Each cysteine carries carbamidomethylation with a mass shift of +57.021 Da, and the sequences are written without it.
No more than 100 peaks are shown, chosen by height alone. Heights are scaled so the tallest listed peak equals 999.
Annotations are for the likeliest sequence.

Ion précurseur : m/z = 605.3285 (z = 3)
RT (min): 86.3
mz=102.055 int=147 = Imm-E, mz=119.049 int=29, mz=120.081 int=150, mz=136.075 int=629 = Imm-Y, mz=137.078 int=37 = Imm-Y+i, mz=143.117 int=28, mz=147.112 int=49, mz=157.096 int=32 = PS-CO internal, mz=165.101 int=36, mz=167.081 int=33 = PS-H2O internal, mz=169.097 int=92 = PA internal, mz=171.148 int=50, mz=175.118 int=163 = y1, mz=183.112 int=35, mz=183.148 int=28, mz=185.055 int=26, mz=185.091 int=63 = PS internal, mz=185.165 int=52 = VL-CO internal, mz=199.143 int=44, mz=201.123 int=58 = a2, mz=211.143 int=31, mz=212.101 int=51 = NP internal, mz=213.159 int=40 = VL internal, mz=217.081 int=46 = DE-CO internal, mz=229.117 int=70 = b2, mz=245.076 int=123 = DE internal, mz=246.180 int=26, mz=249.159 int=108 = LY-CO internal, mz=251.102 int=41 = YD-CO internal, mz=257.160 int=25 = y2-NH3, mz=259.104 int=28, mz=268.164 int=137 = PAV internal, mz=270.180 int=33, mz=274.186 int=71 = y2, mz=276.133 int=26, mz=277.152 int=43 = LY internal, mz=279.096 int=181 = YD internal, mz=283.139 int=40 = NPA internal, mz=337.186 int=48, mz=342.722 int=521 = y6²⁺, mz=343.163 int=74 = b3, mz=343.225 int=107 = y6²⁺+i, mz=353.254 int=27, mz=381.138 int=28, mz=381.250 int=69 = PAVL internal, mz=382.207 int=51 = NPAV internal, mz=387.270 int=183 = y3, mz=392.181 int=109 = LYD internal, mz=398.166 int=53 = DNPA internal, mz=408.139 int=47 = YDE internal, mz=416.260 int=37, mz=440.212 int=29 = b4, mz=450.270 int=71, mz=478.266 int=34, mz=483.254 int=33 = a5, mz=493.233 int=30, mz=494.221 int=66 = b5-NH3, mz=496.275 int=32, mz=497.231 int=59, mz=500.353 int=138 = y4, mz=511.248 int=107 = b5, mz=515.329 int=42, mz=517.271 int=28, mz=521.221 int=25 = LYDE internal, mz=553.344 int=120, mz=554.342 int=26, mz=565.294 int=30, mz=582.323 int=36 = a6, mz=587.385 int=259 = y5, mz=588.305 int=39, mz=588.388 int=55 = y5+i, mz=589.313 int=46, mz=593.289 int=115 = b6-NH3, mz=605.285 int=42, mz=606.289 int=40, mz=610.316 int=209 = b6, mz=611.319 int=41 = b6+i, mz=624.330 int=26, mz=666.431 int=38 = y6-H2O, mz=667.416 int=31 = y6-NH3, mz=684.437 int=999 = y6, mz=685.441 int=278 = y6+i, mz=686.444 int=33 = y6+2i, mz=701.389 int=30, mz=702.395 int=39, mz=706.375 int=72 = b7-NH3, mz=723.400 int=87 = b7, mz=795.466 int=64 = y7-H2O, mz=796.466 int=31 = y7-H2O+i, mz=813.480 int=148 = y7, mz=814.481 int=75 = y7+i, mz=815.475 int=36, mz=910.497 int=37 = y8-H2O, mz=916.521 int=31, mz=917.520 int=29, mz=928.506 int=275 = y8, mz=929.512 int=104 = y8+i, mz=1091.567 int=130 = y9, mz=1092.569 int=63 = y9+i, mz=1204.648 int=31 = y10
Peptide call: LDNPAVLYDEPSILVR (very strong)
Elemental formula: C82H132N20O26; Mass error: +0.8 ppm; Matched intensity: 82%; Bond coverage: 14 of 15; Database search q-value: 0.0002; Residues whose order the peaks leave open: L1-D2

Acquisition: In terms of species, the sample is from Marchantia polymorpha. Recorded for this sample: run type: fraction series; material: thallus with rhizoids; pooled conditions: Tak-1, Tak-2, Mpfer-1, Mpmri-1; extract: strong cation exchange fractionation; fraction: SCX fraction 5. Peptides were produced with trypsin as the protease. Fragmentation: HCD; instrument: Q Exactive Plus.